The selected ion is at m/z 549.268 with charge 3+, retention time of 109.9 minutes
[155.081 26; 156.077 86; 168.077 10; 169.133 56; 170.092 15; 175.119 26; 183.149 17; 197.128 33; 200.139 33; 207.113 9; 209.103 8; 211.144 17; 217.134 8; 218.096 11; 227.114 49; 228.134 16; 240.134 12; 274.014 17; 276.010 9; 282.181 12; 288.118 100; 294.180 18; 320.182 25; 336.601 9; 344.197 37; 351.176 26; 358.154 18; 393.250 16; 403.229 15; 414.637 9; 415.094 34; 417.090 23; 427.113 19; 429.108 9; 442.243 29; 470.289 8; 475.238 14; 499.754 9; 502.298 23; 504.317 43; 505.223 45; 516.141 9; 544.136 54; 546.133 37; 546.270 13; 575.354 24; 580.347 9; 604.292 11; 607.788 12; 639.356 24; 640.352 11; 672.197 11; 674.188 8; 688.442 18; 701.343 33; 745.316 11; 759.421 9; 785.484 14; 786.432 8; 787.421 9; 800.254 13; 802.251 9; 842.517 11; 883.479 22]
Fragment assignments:
m/z 175.12: y1 +R
m/z 403.23: y3 +LD
m/z 502.30: y4 +V
m/z 639.36: y5 +H
m/z 320.18: y5^2
m/z 786.43: y6 +F
m/z 883.48: y7 +P
m/z 442.24: y7^2
m/z 499.75: y8^2 +D
m/z 607.79: y10^2 +SE
m/z 168.08: b2-H2O
m/z 745.32: b7-H2O
Proposed sequence: QGVFSEDPFHVLDR
Estimated confidence: 99%
Modifications: none | Molecular formula: C74H108N20O23 | Calculated mass: 1644.7896 Da | Intensity explained: 16% | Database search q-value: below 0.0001 | Species: Ruegeria pomeroyi | Precursor neutral mass: 1644.782 Da | Residues the ladder does not order: Q1-F4, S5-E6, L12-D13
Probable co-eluting peptide: VAKEETFGPLAPLFK (3+, m/z 549.64): y2 294.18, y4 504.32, y5 575.35, y6 688.44, y8 842.52

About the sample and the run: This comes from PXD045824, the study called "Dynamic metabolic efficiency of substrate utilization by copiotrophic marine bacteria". The study's record names Alteromonas macleodii and Ruegeria pomeroyi DSS-3. Recorded for this sample: strain: DSS-3; material: cells; medium: acetate. Protease: trypsin. Acquisition was done on Orbitrap Fusion.